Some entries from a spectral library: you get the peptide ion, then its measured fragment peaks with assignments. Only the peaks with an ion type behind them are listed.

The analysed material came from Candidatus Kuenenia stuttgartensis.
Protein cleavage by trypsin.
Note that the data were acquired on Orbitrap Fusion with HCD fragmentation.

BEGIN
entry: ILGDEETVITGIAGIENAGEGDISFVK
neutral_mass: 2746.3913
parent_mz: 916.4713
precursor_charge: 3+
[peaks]
147.114(182) y1
199.182(253) a2
227.177(156) b2
393.252(222) y3
480.284(297) y4
593.369(225) y5
765.418(355) y7
839.416(181) b8-H2O
857.430(369) b8
894.461(163) y8
951.483(999) y9
1022.520(341) y10
1110.572(188) y22++
1128.583(245) b11
1136.563(461) y11
1265.606(454) y12
1435.715(196) y14
END
ID confidence: very high